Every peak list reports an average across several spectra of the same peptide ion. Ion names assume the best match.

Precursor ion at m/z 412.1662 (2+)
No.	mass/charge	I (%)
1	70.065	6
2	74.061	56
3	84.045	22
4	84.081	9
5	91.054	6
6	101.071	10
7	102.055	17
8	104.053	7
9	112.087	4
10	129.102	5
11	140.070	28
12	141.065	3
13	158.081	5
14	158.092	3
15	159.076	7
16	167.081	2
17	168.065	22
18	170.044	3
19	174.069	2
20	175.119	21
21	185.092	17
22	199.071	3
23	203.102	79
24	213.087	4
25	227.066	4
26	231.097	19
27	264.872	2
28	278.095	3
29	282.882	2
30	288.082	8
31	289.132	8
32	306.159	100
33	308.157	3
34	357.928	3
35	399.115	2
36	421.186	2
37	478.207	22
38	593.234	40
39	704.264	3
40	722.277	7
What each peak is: 175.119 is y1, 306.159 is y2, 421.186 is y3, 478.207 is y4, 593.234 is y5, 722.277 is y6, 231.097 is b2, 158.092 is y1-NH3, 289.132 is y2-NH3, 704.264 is y6-H2O, 213.087 is b2-H2O, 74.061 is a1, 203.102 is a2, 288.082 is internal-DGD, 84.045 is immonium E-H2O, 102.055 is immonium E, 104.053 is immonium M, 112.087 is immonium R-NH3
Suggested sequence: TEDGDMR 0.99
Intensity explained: 74% | Source protein: Galectin-3-binding protein (Lgals3bp, Q07797) | Residues: 19-25 | Protein's organism: Mus musculus | Residues whose order the peaks leave open: none

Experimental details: Sampled organism(s): Mus musculus. Which fragmentation method? HCD.